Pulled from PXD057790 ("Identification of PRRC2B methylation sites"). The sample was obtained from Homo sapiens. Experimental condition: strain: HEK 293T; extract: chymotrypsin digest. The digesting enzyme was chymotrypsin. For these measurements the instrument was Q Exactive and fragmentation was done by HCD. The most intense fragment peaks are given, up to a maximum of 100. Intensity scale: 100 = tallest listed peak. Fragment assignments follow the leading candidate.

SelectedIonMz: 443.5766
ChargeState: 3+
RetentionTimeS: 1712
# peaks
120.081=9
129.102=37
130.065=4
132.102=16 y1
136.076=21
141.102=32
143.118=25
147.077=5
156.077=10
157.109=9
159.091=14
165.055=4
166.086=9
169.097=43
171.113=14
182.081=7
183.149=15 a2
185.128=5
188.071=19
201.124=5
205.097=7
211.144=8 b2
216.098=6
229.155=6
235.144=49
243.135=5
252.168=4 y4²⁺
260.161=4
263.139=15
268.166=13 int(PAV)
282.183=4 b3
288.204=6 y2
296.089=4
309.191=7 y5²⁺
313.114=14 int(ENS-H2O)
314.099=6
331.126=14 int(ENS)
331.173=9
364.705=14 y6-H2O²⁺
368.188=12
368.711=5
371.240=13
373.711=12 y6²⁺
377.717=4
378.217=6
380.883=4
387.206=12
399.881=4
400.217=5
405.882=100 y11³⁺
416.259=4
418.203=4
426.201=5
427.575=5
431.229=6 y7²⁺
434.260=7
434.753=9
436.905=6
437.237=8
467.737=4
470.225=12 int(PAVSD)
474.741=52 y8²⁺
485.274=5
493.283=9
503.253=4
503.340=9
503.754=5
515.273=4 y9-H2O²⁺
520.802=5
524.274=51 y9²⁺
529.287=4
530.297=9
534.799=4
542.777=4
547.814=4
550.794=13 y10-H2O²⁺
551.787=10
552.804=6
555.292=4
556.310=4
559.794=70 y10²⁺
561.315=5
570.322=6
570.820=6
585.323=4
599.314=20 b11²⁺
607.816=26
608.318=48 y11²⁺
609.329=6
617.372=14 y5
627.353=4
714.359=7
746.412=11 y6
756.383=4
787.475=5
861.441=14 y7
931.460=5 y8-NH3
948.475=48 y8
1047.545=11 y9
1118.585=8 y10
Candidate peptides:
- LPAVSDENSKRL: almost certain, 99%
PTMs: none
Error: -1.2 ppm
Intensity explained: 48%
Protein: 28S rRNA (cytosine(4447)-C(5))-methyltransferase (NOP2, P46087)
Protein positions: 32-43
Taxon: Homo sapiens
Neutral mass: 1327.708 Da
Order taken from the database: S9-K10